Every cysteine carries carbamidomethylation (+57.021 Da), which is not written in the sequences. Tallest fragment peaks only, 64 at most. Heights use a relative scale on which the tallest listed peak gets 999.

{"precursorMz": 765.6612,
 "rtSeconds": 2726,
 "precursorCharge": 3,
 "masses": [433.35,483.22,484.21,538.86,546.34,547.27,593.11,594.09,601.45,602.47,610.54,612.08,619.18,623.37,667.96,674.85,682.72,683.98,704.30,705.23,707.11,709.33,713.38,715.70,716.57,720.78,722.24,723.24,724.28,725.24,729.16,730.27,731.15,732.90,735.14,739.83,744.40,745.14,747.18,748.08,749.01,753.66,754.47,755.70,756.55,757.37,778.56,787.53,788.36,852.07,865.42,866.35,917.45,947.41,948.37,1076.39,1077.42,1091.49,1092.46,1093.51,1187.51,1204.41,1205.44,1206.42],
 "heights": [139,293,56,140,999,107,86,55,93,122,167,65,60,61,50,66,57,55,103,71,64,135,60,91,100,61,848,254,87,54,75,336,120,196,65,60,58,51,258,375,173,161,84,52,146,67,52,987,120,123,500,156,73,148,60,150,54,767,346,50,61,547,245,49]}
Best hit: QDGEYEPQEQPEPDTDYVR - 90%
Mods: none | Calculated monoisotopic mass: 2293.9611 Da | Error: +0.3 ppm | Intensity explained: 62% | Bonds covered: 6 of 18 | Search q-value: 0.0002 | Measured neutral mass: 2293.962 Da
Ion assignments: 865.42: y7, 433.35: y7++, 1091.49: y9, 546.34: y9++, 610.54: y10++, 674.85: y11++, 787.53: y13++, 852.07: y14++, 593.11: b5, 722.24: b6, 947.41: b8, 1076.39: b9, 538.86: b9++, 1204.41: b10, 715.70: b12++, 601.45: y10-H2O++, 704.30: b6-H2O, 723.24: b6 13C, 866.35: y7 13C, 948.37: b8 13C, 1077.42: b9 13C, 1092.46: y9 13C, 1205.44: b10 13C

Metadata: Enzyme used for proteolysis: trypsin. The experiment used CID for fragmentation. Fragment tolerance: 0.5 m/z.